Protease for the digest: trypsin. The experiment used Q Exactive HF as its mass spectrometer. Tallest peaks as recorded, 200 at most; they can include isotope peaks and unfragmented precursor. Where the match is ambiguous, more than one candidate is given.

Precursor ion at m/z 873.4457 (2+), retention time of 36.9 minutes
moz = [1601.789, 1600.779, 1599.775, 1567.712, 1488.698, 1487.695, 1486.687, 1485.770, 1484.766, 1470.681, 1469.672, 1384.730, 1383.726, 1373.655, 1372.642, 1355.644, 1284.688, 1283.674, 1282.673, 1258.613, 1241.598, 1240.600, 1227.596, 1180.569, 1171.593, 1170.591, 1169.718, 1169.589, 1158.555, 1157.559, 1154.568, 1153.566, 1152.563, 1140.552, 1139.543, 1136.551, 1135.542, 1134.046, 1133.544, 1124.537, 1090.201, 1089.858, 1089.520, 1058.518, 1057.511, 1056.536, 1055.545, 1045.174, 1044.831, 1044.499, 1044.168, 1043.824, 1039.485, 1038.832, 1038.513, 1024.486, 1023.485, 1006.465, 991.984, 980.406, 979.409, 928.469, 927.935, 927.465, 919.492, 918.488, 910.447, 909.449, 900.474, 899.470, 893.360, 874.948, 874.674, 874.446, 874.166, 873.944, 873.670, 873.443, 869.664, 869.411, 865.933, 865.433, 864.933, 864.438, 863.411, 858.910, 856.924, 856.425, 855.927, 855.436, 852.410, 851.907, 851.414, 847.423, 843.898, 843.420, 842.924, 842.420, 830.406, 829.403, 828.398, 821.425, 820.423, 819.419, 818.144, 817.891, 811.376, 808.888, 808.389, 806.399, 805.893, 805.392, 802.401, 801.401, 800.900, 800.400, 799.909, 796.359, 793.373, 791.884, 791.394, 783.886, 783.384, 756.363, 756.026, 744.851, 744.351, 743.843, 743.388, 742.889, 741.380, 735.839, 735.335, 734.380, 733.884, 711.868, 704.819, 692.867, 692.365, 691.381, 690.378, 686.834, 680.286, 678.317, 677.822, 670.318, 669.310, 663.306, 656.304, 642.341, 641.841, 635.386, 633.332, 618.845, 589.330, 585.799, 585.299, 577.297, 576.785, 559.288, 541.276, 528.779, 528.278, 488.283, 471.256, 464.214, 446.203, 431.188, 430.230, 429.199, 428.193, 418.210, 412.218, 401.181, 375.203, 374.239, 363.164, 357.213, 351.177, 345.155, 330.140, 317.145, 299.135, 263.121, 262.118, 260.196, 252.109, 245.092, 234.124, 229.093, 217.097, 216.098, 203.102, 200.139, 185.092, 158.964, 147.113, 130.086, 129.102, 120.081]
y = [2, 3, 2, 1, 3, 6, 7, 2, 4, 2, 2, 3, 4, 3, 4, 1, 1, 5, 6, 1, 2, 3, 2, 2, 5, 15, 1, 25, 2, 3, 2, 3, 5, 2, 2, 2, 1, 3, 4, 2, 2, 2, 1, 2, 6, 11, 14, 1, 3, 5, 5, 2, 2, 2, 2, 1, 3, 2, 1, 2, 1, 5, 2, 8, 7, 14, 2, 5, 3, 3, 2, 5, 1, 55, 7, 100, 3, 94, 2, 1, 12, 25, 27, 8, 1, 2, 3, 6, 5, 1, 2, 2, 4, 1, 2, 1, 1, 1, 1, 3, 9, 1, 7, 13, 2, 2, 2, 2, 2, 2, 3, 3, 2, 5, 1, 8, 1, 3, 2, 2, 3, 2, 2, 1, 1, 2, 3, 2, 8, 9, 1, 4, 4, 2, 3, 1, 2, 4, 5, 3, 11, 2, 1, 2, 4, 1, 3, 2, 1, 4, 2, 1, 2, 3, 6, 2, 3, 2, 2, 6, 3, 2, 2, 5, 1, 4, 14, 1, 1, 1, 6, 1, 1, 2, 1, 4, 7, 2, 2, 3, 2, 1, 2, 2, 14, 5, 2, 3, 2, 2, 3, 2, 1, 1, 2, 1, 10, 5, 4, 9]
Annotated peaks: [(147.113, "y1 +K"), (260.196, "y2 +I"), (374.239, "y3 +N"), (488.283, "y4 +N"), (589.330, "y5 +T"), (690.378, "y6 +T"), (819.419, "y7 +E"), (918.488, "y8 +V"), (1055.545, "y9 +H"), (528.278, "y9^2+"), (1169.589, "y10 +N"), (585.299, "y10^2+"), (1282.673, "y11 +I"), (641.841, "y11^2+"), (1383.726, "y12 +T"), (692.365, "y12^2+"), (1484.766, "y13 +T"), (742.889, "y13^2+"), (799.909, "y14^2+ +N"), (262.118, "b2 +FN"), (363.164, "b3 +T"), (464.214, "b4 +T"), (577.297, "b5 +I"), (828.398, "b7 +NH"), (927.465, "b8 +V"), (1157.559, "b10 +ET"), (1258.613, "b11 +T"), (1372.642, "b12 +N"), (686.834, "b12^2+"), (1486.687, "b13 +N"), (743.843, "b13^2+"), (1599.775, "b14 +I"), (129.102, "y1-18"), (130.086, "y1-17"), (357.213, "y3-17"), (471.256, "y4-17"), (1152.563, "y10-17"), (576.785, "y10-17^2+"), (633.332, "y11-17^2+"), (733.884, "y13-18^2+"), (245.092, "b2-17"), (345.155, "b3-18"), (446.203, "b4-18"), (559.288, "b5-18"), (811.376, "b7-17"), (909.449, "b8-18"), (1039.485, "b9-17"), (1139.543, "b10-18"), (1240.600, "b11-18"), (677.822, "b12-18^2+"), (1469.672, "b13-17"), (735.335, "b13-17^2+"), (791.884, "b14-17^2+"), (234.124, "a2"), (800.400, "a7"), (899.470, "a8"), (864.438, "parent-18^2+"), (864.933, "parent-17^2+"), (873.443, "parent^2+"), (185.092, "internal-TT-18"), (203.102, "internal-TT"), (216.098, "internal-NT"), (229.093, "internal-NN"), (252.109, "internal-NH"), (299.135, "internal-NTT-18"), (317.145, "internal-NTT"), (330.140, "internal-TNN"), (351.177, "internal-NHV"), (430.230, "internal-NTTI"), (431.188, "internal-TTNN"), (120.081, "immonium F"), (263.121, "b2 M+1"), (528.779, "y9^2+ M+1"), (585.799, "y10^2+ M+1"), (691.381, "y6 M+1"), (692.867, "y12^2+ M+1"), (734.380, "y13-18^2+ M+1"), (735.839, "b13-17^2+ M+1"), (743.388, "y13^2+ M+1"), (744.351, "b13^2+ M+1"), (744.851, "b13^2+ M+2"), (801.401, "a7 M+1"), (802.401, "a7 M+2"), (820.423, "y7 M+1"), (821.425, "y7 M+2"), (829.403, "b7 M+1"), (830.406, "b7 M+2"), (865.433, "parent-17^2+ M+1"), (865.933, "parent-17^2+ M+2"), (873.944, "parent^2+ M+1"), (874.446, "parent^2+ M+2"), (874.948, "parent^2+ M+3"), (900.474, "a8 M+1"), (910.447, "b8-18 M+1"), (919.492, "y8 M+1"), (928.469, "b8 M+1"), (1140.552, "b10-18 M+1"), (1153.566, "y10-17 M+1"), (1154.568, "y10-17 M+2"), (1158.555, "b10 M+1"), (1170.591, "y10 M+1"), (1171.593, "y10 M+2"), (1241.598, "b11-18 M+1"), (1283.674, "y11 M+1"), (1373.655, "b12 M+1"), (1384.730, "y12 M+1"), (1470.681, "b13-17 M+1"), (1485.770, "y13 M+1"), (1487.695, "b13 M+1"), (1488.698, "b13 M+2"), (1600.779, "b14 M+1"), (1601.789, "b14 M+2")]
Potential peptides:
  FNTTINHVETTNNIK (prob. 99%)
PTMs: none | Cleavages seen: 14 of 14 | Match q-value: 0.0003 | Stretches of unproven order: none